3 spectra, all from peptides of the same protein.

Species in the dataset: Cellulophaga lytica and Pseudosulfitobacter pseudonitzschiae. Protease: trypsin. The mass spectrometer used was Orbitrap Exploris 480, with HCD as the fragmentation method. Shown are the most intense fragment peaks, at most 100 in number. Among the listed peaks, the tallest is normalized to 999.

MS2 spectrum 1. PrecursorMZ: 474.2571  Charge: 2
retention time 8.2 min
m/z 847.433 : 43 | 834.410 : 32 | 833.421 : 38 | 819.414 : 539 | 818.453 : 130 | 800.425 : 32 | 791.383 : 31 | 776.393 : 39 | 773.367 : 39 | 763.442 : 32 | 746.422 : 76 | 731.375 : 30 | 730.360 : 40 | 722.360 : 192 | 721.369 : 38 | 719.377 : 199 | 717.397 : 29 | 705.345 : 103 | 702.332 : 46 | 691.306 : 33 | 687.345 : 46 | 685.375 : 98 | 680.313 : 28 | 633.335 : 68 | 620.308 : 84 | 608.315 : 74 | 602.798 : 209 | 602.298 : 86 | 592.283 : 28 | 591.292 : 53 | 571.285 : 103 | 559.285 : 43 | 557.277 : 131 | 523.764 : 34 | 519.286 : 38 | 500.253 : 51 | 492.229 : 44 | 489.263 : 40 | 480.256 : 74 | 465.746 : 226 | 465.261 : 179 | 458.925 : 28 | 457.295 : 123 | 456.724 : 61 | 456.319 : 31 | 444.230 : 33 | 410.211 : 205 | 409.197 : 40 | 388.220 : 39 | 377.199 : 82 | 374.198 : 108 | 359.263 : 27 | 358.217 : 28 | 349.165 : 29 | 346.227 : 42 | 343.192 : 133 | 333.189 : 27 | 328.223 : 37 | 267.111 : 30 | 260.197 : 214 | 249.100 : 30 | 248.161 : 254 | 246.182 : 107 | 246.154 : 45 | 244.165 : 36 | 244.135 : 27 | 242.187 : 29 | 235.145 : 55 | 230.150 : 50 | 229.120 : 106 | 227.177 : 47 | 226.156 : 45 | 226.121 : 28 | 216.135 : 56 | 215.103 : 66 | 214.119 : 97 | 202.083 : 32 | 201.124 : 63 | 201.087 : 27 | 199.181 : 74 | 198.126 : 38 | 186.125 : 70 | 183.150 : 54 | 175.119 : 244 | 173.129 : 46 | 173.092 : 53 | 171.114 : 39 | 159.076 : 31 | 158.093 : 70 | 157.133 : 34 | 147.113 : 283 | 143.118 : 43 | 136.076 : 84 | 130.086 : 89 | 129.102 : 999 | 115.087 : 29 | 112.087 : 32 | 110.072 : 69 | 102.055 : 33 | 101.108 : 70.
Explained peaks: 101.11 a1, 112.09 immonium R-NH3, 158.09 y1-NH3, 175.12 y1, 226.12 b4-NH3^2, 226.16 b2, 246.15 y2, 333.19 y3, 410.21 y7^2, 465.75 p-NH3^2, 480.26 y4, 591.29 y5-NH3, 608.32 y5, 722.36 y6, 819.41 y7
Possible identities:
* KPNQFSAR	secure

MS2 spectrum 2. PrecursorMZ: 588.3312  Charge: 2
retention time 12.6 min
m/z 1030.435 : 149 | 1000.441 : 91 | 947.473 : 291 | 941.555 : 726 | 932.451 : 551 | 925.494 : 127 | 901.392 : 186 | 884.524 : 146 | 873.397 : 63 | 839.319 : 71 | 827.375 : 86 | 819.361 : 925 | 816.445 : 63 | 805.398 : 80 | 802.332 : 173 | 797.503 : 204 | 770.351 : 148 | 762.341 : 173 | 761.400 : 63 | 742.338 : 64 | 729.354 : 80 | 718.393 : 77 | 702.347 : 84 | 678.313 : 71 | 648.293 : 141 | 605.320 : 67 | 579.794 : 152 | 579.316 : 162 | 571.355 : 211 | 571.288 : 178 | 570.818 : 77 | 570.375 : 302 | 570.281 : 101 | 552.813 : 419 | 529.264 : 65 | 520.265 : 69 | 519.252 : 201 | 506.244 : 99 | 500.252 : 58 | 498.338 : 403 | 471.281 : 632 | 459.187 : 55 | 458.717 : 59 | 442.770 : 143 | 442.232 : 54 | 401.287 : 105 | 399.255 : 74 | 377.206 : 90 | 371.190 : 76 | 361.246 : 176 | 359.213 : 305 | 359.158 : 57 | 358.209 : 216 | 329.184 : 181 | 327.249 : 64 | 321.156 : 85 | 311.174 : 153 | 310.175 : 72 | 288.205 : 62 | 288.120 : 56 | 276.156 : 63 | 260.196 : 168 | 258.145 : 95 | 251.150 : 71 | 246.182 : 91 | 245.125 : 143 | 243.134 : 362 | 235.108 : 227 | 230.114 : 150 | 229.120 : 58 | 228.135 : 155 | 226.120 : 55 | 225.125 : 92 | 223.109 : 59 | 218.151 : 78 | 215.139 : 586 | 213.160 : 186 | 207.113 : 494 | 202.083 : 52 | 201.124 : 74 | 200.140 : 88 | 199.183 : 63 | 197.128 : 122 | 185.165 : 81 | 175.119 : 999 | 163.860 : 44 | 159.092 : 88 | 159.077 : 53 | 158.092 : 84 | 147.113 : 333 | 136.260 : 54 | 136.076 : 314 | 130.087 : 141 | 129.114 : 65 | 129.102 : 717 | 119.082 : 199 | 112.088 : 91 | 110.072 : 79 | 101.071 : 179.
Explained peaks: 112.09 immonium R-NH3, 129.11 immonium R, 136.08 immonium Y, 158.09 y1-NH3, 175.12 y1, 202.08 GSG internal, 207.11 a2, 235.11 b2, 288.21 y2, 399.26 y7^2, 401.29 y3, 442.77 y8^2, 471.28 y9^2, 498.34 y4, 552.81 y10^2, 797.50 y7, 884.52 y8, 941.56 y9
Possible identities:
* AYGSGNKPILR	secure

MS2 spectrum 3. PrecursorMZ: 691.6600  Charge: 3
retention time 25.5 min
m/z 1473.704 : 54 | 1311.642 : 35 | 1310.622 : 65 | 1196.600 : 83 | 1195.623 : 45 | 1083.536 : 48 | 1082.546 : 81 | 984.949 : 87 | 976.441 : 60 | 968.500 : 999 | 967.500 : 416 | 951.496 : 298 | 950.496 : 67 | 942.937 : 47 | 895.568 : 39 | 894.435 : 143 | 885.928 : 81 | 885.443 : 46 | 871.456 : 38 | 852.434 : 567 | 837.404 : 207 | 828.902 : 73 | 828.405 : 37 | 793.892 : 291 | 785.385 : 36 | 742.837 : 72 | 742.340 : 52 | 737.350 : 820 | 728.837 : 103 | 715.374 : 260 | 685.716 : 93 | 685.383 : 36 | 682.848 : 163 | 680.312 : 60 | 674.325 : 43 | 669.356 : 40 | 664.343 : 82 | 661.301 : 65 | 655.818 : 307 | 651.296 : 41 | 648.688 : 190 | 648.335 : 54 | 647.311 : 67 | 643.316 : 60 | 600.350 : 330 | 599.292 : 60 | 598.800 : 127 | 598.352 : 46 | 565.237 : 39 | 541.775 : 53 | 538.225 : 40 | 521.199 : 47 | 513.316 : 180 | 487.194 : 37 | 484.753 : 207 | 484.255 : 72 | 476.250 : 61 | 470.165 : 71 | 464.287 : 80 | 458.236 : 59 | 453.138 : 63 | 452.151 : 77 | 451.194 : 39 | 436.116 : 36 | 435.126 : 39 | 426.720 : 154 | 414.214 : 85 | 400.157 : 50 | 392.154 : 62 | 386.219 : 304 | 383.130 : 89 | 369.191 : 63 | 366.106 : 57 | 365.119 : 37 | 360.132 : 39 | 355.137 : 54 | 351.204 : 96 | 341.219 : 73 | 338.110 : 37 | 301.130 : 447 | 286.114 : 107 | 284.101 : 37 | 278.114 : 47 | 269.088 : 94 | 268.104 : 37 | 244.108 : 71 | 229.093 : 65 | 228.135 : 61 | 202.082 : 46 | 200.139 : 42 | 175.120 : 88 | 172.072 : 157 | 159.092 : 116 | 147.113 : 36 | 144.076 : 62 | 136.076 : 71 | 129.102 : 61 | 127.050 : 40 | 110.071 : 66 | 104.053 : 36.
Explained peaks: 104.05 immonium M, 110.07 immonium H, 136.08 immonium Y, 144.08 a2, 172.07 b2, 175.12 y1, 202.08 NS internal, 229.09 NN internal, 268.10 b3-H2O, 269.09 b3-NH3, 278.11 YN internal, 286.11 b3, 360.13 NNM internal, 383.13 b4-NH3, 392.15 YNN internal, 400.16 b4, 426.72 y8^2, 470.17 b5-NH3, 476.25 y9^2, 487.19 b5, 513.32 y5, 541.78 y10^2, 598.80 y11^2, 600.35 y6, 647.31 y12-NH3^2, 655.82 y12^2, 715.37 y7, 728.84 y13-NH3^2, 737.35 y13^2, 785.39 y14-NH3^2, 793.89 y14^2, 828.41 y15-H2O^2, 828.90 y15-NH3^2, 837.40 y15^2, 852.43 y8, 885.93 y16-NH3^2, 894.44 y16^2, 942.94 y17-NH3^2, 951.50 y9, 1082.55 y10, 1196.60 y11, 1310.62 y12, 1473.70 y13
Possible identities:
* NGNNSIYNNMVHDSPGAIR	secure
Probable second peptide in the scan: WGGIPNLGQHSSK, charge 2, m/z 690.86; its peaks: 147.11 y1, 244.11 b2, 301.13 b3, 414.21 b4, 458.24 y4, 643.32 y6, 967.50 y9

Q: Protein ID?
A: Parallel beta-helix repeat (Celly_3113, F0RDX5, Cellulophaga lytica).

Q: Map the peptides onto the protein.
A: AYGSGNKPILR (97-107), NGNNSIYNNMVHDSPGAIR (444-462), KPNQFSAR (553-560).

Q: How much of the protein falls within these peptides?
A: Coverage by residue: 38 of 912 (4%).